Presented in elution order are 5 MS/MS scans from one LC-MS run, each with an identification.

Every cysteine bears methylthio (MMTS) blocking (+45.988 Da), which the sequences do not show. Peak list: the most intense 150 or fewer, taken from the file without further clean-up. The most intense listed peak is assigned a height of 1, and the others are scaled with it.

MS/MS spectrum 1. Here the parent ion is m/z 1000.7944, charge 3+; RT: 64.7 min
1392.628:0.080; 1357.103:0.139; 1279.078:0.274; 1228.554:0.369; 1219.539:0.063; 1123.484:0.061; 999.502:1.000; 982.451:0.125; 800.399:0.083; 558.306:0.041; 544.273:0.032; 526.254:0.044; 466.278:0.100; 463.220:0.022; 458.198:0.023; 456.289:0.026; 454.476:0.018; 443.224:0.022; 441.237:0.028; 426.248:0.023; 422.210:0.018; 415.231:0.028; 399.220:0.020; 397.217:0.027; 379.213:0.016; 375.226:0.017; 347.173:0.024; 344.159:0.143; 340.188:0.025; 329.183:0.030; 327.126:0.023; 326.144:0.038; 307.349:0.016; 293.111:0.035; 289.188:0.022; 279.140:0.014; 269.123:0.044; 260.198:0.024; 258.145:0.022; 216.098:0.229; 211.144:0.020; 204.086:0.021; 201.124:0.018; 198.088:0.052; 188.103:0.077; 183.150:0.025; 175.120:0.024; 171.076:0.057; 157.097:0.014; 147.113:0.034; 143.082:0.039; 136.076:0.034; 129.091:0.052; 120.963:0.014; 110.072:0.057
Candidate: NTAGVTPLETSTDHSSYSTYSPNYHAAK via the M+1 peak, 90%
Mods: none
Molecular formula: C129H191N35O48
Calculated mass: 2998.3581 Da
Cleavages seen: 9 of 27
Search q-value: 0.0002
Source protein: Sorbin and SH3 domain containing 1 (SORBS1, A0A8V0ZRL0)
Protein positions: 627-654
Taxon: Gallus gallus
Order not shown by the fragments: N1-T2, A3-G4, P7-L8, E9-S21, P22-Y24
Marked peaks:
110.07 → H immonium
136.08 → Y immonium
143.08 → int AA
147.11 → y_1+
157.10 → int GV
183.15 → int PL-CO
188.10 → a_2+
198.09 → b_2-H2O+
201.12 → y_2-NH3+
211.14 → int PL
216.10 → b_2+
258.15 → int GVT
269.12 → b_3-H2O+
289.19 → y_3+
326.14 → b_4-H2O+
327.13 → b_4-NH3+
329.18 → int TAGV
340.19 → int PLE
344.16 → b_4+
415.23 → a_5+
426.25 → y_4+
441.24 → int TPLE
443.22 → b_5+
526.25 → b_6-H2O+
544.27 → b_6+
800.40 → y_7+
1123.48 → y_20++
1219.54 → y_22-H2O++
1228.55 → y_22++
1279.08 → y_23++
1392.63 → y_26++

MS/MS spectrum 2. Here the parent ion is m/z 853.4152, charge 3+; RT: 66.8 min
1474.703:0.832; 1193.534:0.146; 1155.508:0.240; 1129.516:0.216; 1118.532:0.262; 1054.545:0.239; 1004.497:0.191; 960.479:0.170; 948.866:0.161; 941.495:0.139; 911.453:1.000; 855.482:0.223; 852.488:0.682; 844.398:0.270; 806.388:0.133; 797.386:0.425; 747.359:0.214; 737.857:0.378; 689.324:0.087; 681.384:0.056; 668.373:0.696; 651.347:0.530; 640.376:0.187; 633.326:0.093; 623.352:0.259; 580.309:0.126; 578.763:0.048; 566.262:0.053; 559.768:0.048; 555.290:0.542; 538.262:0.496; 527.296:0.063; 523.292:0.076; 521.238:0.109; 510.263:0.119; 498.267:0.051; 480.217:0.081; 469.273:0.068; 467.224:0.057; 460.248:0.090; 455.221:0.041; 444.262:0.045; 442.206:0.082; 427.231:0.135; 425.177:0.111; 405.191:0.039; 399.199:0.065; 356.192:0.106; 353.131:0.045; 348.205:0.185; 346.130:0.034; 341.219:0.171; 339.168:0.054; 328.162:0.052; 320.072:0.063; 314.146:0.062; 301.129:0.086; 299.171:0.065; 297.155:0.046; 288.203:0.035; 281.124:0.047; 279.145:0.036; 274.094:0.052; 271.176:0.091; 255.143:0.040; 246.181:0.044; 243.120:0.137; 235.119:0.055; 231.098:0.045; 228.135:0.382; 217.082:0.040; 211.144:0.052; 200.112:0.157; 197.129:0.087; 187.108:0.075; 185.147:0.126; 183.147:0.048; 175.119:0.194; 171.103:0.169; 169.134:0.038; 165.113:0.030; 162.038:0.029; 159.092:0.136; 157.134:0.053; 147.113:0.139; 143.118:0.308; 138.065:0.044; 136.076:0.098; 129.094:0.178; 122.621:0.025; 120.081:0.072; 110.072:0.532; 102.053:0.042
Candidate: GLGACTSVPLHPSTAPSHPTEGTHR via the M+2 peak, 90%
Mods: only the fixed ones
Molecular formula: C107H170N34O35S2
Calculated mass: 2555.2009 Da
Cleavages seen: 11 of 24
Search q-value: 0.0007
Source protein: NIF3-like protein 1 (NIF3L1, A0A8V1A000)
Protein positions: 224-248
Taxon: Gallus gallus
Order not shown by the fragments: G1-L2, C5-T6, S7-V8, P9-L10, S13-A15, P16-H18, P19-H24
Marked peaks:
102.05 → E immonium
110.07 → H immonium
143.12 → a_2+
175.12 → y_1+
228.14 → b_3+
271.18 → a_4+
299.17 → b_4+
348.21 → int PLH
399.20 → y_7++
425.18 → int EGTH
559.77 → y_10++
689.32 → y_13++
737.86 → y_14++
797.39 → y_7+
806.39 → y_15++
911.45 → y_17++
1004.50 → y_19++
1118.53 → y_10+
1129.52 → y_21++
1193.53 → y_23++
1474.70 → y_14+

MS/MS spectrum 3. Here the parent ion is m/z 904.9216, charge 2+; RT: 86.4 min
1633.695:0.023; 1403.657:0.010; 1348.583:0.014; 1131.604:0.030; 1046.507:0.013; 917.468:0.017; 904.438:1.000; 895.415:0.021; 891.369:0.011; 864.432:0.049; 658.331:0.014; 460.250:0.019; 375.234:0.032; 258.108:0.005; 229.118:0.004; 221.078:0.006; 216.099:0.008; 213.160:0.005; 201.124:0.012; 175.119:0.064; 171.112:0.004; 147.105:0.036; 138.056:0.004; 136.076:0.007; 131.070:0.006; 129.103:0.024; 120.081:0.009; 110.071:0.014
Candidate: VCRDEIETVQELGDR via the M+1 peak, 90%
Mods: only the fixed ones
Molecular formula: C72H122N22O28S2
Calculated mass: 1806.8240 Da
Cleavages seen: 5 of 14
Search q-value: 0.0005
Order not shown by the fragments: V1-R3, D4-I6, T8-E11, L12-D14
Marked peaks:
171.11 → int LG
175.12 → y_1+
201.12 → int TV
221.08 → a_2+
258.11 → int QE
460.25 → y_4+
891.37 → b_7+
895.42 → parent-H2O++
917.47 → y_8+
1046.51 → y_9+
1348.58 → b_11+
1403.66 → y_12+
1633.70 → b_14+

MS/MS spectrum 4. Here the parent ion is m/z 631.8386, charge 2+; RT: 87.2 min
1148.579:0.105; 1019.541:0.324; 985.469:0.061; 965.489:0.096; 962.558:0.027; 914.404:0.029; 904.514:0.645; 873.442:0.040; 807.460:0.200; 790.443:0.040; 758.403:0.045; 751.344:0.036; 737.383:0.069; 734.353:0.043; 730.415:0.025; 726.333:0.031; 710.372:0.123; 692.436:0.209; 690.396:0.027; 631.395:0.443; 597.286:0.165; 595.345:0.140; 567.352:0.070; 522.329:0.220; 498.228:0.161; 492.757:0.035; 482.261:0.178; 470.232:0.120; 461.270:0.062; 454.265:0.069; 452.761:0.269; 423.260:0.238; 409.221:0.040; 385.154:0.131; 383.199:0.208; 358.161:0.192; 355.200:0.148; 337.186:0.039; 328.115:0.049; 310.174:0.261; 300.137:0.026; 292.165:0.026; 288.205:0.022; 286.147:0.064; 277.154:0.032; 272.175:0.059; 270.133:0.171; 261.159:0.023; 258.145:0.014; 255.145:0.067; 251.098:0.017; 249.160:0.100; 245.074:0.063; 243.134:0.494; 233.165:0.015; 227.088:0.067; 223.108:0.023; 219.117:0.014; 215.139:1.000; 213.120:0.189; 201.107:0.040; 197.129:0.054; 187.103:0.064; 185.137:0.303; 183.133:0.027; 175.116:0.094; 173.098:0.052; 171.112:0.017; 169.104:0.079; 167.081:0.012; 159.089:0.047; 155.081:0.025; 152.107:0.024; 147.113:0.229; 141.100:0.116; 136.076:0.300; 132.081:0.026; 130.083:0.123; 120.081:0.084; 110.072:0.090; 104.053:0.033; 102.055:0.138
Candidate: LEDPDGIVLYK via the M+1 peak, 99%
Mods: none
Molecular formula: C58H92N12O19
Calculated mass: 1260.6602 Da
Cleavages seen: 9 of 10
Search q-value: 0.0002
Order not shown by the fragments: G6-I7
Marked peaks:
102.06 → E immonium
136.08 → Y immonium
147.11 → y_1+
171.11 → int GI
215.14 → a_2+
243.13 → b_2+
249.16 → int LY-CO
277.15 → int LY
292.17 → y_2-H2O+
310.17 → y_2+
328.12 → int DPD
358.16 → b_3+
423.26 → y_3+
452.76 → y_8++
482.26 → int PDGIV
522.33 → y_4+
595.35 → int PDGIVL
692.44 → y_6+
807.46 → y_7+
904.51 → y_8+
1019.54 → y_9+
1148.58 → y_10+

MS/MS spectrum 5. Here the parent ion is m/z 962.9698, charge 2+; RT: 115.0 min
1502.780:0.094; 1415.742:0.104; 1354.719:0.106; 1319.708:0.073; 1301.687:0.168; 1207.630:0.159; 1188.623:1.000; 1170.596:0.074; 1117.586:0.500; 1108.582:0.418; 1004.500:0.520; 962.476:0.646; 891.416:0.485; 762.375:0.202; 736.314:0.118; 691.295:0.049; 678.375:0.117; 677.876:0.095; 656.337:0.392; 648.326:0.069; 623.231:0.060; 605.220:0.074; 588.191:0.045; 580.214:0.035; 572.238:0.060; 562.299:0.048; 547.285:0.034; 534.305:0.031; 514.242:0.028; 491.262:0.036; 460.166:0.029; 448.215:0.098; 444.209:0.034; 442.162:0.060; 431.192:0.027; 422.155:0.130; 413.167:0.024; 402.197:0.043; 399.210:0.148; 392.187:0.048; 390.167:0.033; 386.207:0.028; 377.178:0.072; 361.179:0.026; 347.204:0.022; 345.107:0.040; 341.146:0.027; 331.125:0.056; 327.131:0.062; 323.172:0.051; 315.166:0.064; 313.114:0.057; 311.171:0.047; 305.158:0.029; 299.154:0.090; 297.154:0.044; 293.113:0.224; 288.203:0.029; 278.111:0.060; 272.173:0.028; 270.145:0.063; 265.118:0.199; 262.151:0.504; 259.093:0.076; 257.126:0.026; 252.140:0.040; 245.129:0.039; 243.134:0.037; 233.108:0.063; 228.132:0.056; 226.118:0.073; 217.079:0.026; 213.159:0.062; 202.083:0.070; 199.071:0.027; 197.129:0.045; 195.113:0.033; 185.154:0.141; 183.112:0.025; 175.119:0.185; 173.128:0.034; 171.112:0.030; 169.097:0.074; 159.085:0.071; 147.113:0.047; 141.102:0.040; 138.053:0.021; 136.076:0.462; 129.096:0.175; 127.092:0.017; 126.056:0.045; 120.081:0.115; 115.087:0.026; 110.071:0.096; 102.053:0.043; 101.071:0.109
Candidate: YEESNIALLENTVADSR via the M+1 peak, 99%
Mods: none
Molecular formula: C81H130N22O32
Calculated mass: 1922.9222 Da
Cleavages seen: 15 of 16
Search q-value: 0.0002
Source protein: Actin-histidine N-methyltransferase (SETD3, Q5ZML9)
Protein positions: 502-518
Taxon: Gallus gallus
Order not shown by the fragments: Y1-E2
Marked peaks:
136.08 → Y immonium
171.11 → int VA
175.12 → y_1+
202.08 → int SN
243.13 → int LE
259.09 → int EE
262.15 → y_2+
265.12 → a_2+
293.11 → b_2+
297.15 → int SNI-H2O
313.11 → int ESN-H2O
315.17 → int SNI
331.13 → int ESN
377.18 → y_3+
422.16 → b_3+
431.19 → y_4-NH3+
444.21 → int ESNI
448.22 → y_4+
460.17 → int EESN
547.29 → y_5+
605.22 → b_5-H2O+
623.23 → b_5+
648.33 → y_6+
736.31 → b_6+
762.38 → y_7+
891.42 → y_8+
1004.50 → y_9+
1117.59 → y_10+
1188.62 → y_11+
1415.74 → y_13+
1502.78 → y_14+

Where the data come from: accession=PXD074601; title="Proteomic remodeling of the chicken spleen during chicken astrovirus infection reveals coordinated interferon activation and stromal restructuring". Sample source (organism): Gallus gallus. Spleen homogenized in SDS buffer, FASP digestion with trypsin/LysC after TCEP reduction and MMTS alkylation; nanoAcquity UPLC RP-18 160 min gradient, Q Exactive, data-dependent top-12 MS/MS, label-free quantification. Experimental condition: strain: specific-pathogen-free White Leghorn; material: spleen; time: 4 days post-infection. The digest was prepared with trypsin. Instrument of acquisition: Q Exactive.